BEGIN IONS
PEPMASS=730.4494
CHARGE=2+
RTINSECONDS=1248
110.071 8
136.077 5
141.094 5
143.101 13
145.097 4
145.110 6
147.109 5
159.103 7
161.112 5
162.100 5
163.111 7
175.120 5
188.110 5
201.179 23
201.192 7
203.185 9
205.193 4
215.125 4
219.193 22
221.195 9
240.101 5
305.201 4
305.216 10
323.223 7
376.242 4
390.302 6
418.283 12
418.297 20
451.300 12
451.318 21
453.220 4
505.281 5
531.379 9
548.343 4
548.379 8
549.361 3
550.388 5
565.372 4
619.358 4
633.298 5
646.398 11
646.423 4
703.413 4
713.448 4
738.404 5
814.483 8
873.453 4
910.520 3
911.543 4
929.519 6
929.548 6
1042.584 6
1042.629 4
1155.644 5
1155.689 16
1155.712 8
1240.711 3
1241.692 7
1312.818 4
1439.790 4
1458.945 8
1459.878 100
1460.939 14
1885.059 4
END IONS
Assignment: (itraq8)-LIDTYVK(itraq8), 0.98
Chemical formula: C54[13C]14H114N14[15N]2O18; Precursor error: -4.4 ppm; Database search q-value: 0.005
Fragment ions: 451.318 -> y1; 418.297 -> b1; 646.398 -> b3; 531.379 -> b2; 814.483 -> y4; 390.302 -> a1; 929.519 -> y5; 136.077 -> immonium Y; 550.388 -> y2; 713.448 -> y3; 1042.629 -> y6; 910.520 -> b5

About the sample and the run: Species of origin: Arachis hypogaea. Recorded for this sample: run type: fraction series; material: shell; extract: high-pH reversed-phase peptide fraction; itraq channels: mixed treatment conditions. The proteins were cleaved with trypsin. Measured on TripleTOF 5600.